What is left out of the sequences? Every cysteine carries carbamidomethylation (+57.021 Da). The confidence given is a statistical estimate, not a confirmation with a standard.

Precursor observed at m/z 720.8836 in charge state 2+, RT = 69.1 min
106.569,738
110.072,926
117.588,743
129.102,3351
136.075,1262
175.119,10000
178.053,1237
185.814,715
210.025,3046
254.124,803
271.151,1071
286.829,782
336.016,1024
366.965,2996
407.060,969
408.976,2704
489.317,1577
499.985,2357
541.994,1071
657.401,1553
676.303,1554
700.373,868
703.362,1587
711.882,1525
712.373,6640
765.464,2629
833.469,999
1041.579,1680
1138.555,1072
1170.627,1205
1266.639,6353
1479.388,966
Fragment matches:
m/z 175.119: y1
m/z 489.317: y4
m/z 765.464: y6
m/z 1041.579: y8
m/z 1170.627: y9
m/z 271.151: b3
m/z 676.303: b6
m/z 1138.555: b10
m/z 1266.639: b11
m/z 254.124: b3-NH3
m/z 711.882: precursor-H2O++
m/z 712.373: precursor-NH3++
m/z 136.075: Imm-Y
Putative peptide: GGREFEYLSVKR
Conf.: 99%
Elemental formula: C64H101N19O19
Intensity explained: 57%
Neutral mass: 1439.753 Da
Order not fixed by the main ion series: G1-R3, F5-E6, Y7-L8, S9-V10

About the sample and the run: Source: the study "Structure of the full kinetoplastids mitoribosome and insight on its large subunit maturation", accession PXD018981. The study's record names Leishmania tarentolae and Trypanosoma cruzi cruzi. The proteins were cleaved with trypsin. Instrument used: Q Exactive.